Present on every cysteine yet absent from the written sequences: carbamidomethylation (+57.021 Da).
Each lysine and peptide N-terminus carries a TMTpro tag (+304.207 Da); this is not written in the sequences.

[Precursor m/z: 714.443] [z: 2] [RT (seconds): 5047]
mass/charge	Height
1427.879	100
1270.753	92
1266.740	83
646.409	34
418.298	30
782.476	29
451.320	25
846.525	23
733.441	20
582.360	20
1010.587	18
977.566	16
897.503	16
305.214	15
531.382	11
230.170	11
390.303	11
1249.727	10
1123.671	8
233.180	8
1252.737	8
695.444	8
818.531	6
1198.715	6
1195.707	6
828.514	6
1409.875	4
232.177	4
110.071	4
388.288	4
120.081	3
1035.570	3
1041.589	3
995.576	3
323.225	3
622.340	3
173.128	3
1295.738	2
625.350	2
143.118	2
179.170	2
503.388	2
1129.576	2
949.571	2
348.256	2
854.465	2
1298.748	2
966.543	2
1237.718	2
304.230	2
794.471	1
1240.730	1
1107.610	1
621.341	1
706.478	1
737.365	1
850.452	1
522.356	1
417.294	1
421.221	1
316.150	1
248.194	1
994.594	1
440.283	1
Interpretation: LLDSLMK [tentative]; else LIDSLMK [tentative]
Leucine and isoleucine cannot be told apart here.
Precursor neutral mass: 1426.871 Da
Fragment ions under the best match: 305.214 (tag ion), 316.150 (LDS internal), 390.303 (a1), 418.298 (b1), 451.320 (y1), 503.388 (a2), 531.382 (b2), 582.360 (y2), 646.409 (b3), 695.444 (y3), 733.441 (b4), 782.476 (y4), 818.531 (a5), 828.514 (b5-H2O), 846.525 (b5), 897.503 (y5), 949.571 (a6), 977.566 (b6), 1010.587 (y6), 1427.879 (precursor)

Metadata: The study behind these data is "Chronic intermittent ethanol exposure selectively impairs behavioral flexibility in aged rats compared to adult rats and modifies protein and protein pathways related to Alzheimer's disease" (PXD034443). Sample: Rattus norvegicus. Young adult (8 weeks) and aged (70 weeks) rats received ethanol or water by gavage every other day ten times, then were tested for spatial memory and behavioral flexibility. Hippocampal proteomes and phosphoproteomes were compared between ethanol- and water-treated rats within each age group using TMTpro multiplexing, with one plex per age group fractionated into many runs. Sample conditions: material: hippocampus; time: aged (70 weeks old at start); tmt mix: ethanol gavage and water gavage rats; fraction: 19. Protein cleavage by trypsin. Instrument | Q Exactive HF.